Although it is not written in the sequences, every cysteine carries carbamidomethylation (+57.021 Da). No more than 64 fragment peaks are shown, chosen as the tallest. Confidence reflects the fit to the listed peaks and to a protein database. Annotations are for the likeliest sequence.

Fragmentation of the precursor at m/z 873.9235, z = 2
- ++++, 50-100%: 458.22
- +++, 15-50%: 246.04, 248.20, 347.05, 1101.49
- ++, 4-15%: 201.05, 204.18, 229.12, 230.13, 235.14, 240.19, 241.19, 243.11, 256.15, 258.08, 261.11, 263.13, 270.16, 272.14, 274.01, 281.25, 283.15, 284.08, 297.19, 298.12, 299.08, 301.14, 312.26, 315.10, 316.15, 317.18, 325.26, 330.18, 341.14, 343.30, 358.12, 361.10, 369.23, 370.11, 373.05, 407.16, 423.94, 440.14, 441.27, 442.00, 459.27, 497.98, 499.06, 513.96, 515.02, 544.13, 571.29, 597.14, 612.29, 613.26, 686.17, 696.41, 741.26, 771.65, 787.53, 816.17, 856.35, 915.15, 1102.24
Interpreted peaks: 248.20 is y2 +TK; 361.10 is y3 +L; 458.22 is y4 +P; 571.29 is y5 +I; 1101.49 is y9; 347.05 is b3 +GEC; 230.13 is y2-H2O; 440.14 is y4-H2O; 459.27 is y4 isotope
Likeliest peptide: GECLSVWNDDIPLTK
Probability correct: 99%
Modified residues: only the fixed ones | Mass error: +1.7 ppm | Explained intensity: 32% | Backbone bonds with an ion: 6 of 14 | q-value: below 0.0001 | Protein: Glycine oxidase (thiO, O31616) | Residues: 224-238 | Protein's organism: Bacillus subtilis | Observed mass: 1745.832 Da

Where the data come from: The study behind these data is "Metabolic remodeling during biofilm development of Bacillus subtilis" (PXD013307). Sample source (organism): Bacillus subtilis subsp. subtilis NCIB 3610 = ATCC 6051 = DSM 10. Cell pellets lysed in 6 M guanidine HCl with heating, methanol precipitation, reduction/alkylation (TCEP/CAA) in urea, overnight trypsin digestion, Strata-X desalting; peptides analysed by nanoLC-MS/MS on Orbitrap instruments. Recorded for this sample: strain: NCIB 3610; material: pellicle biofilm cells; time: 28 h. Proteolysis was carried out with trypsin. Ions fragmented via HCD. Expect fragment mass errors of up to 0.5 m/z.